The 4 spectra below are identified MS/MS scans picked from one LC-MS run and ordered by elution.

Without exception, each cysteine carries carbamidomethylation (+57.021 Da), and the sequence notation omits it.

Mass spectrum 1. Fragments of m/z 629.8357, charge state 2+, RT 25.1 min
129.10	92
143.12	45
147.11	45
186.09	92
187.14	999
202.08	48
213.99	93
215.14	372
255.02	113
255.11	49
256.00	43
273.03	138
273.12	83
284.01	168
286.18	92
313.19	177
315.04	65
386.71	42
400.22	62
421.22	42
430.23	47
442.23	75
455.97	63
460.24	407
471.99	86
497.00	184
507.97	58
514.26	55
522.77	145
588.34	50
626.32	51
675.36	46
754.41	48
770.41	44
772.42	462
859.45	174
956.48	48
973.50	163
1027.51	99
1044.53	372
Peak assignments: 187.14 is a2, 772.42 is y7, 460.24 is y4, 215.14 is b2, 1044.53 is y10, 313.19 is internal-PSK, 859.45 is y8, 973.50 is y9, 522.77 is y10 2+, 1027.51 is y10-NH3, 129.10 is y1-H2O, 186.09 is internal-AN, 286.18 is b3, 273.12 is internal-ANS, 442.23 is y4-H2O, 400.22 is b4, 514.26 is y10-NH3 2+, 626.32 is internal-PSKPSE, 588.34 is y5, 255.11 is internal-ANS-H2O, 754.41 is y7-H2O, 202.08 is internal-NS, 430.23 is y8 2+, 675.36 is y6, 147.11 is y1, 386.71 is y7 2+, 421.22 is y8-H2O 2+
Peptide call: TIANSPSKPSEK
ID confidence: 0.99
Modifications: none | Molecular formula: C53H91N15O20 | Calculated monoisotopic mass: 1257.6565 Da | Stretches of unproven order: T1-I2, P9-E11

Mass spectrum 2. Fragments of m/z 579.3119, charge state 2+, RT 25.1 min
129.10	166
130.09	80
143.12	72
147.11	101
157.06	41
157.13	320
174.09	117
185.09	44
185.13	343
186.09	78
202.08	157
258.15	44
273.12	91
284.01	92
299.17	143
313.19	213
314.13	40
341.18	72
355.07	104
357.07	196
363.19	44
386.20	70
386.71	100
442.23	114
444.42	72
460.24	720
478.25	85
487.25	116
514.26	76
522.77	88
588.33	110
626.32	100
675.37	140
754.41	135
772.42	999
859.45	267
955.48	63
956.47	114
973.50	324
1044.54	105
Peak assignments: 772.42 is y7, 460.24 is y4, 185.13 is b2, 973.50 is y9, 157.13 is a2, 859.45 is y8, 313.19 is internal-PSK, 129.10 is y1-H2O, 202.08 is internal-NS, 299.17 is b3, 675.37 is y6, 754.41 is y7-H2O, 174.09 is internal-NS-CO, 487.25 is y9 2+, 442.23 is y4-H2O, 956.47 is y9-NH3, 588.33 is y5, 1044.54 is y10, 147.11 is y1, 626.32 is internal-PSKPSE, 386.71 is y7 2+, 273.12 is internal-ANS, 522.77 is y10 2+, 478.25 is y9-H2O 2+, 130.09 is y1-NH3, 186.09 is internal-AN, 514.26 is y10-NH3 2+, 341.18 is b7-NH3 2+, 386.20 is b4, 955.48 is y9-H2O, 258.15 is y2-H2O, 363.19 is y3, 185.09 is internal-SP, 314.13 is internal-PSE
Peptide call: IANSPSKPSEK
ID confidence: 0.99
Modifications: none | Molecular formula: C49H84N14O18 | Calculated monoisotopic mass: 1156.6088 Da | Stretches of unproven order: S9-E10

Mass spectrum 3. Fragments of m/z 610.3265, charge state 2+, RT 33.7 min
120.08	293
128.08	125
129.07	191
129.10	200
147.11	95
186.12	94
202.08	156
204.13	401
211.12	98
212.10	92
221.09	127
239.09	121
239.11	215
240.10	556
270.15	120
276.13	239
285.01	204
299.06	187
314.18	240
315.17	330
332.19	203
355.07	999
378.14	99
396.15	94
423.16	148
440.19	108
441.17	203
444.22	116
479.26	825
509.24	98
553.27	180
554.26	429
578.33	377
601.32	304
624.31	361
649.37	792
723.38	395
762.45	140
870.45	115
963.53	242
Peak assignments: 479.26 is y4, 649.37 is y6, 240.10 is b2-NH3, 554.26 is b5-NH3, 204.13 is y2, 723.38 is b7-H2O, 578.33 is y5, 624.31 is b6-H2O, 315.17 is y3-NH3, 601.32 is parent-H2O 2+, 120.08 is imm F, 963.53 is y9, 314.18 is y3-H2O, 276.13 is internal-FQ, 239.11 is b2-H2O, 332.19 is y3, 441.17 is b4-NH3, 129.10 is y1-H2O, 553.27 is b5-H2O, 202.08 is internal-SN, 762.45 is y7, 870.45 is b8-H2O, 440.19 is b4-H2O, 147.11 is y1, 186.12 is y2-H2O
Peptide call: QQSNIAVFQGK
ID confidence: 0.99
Modifications: none | Molecular formula: C53H86N16O17 | Calculated monoisotopic mass: 1218.6357 Da | Stretches of unproven order: S3-N4

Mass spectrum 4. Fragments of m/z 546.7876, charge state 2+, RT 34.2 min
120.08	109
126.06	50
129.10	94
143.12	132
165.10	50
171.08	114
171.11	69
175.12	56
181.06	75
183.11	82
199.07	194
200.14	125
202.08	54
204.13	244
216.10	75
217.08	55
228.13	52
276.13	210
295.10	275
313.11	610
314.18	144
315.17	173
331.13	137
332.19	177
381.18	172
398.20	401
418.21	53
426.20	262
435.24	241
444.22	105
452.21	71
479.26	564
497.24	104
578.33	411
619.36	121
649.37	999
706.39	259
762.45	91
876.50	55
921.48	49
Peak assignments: 649.37 is y6, 313.11 is b3-H2O, 479.26 is y4, 578.33 is y5, 426.20 is b4-H2O, 204.13 is y2, 276.13 is internal-FQ, 199.07 is b2-H2O, 332.19 is y3, 315.17 is y3-NH3, 314.18 is y3-H2O, 331.13 is b3, 143.12 is internal-AV-CO, 200.14 is internal-NI-CO, 120.08 is imm F, 497.24 is b5-H2O, 129.10 is y1-H2O, 762.45 is y7, 171.11 is internal-AV, 217.08 is b2, 876.50 is y8, 202.08 is internal-SN, 228.13 is internal-NI
Peptide call: Q(+0.98)SNIAVFQGK
ID confidence: 0.99
Modifications: deamidation on Q1 | Molecular formula: C48H77N13O16 | Calculated monoisotopic mass: 1091.5611 Da | Stretches of unproven order: Q1-S2, G9-K10

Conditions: The sample originates from Homo sapiens. Fragment ions were generated by HCD.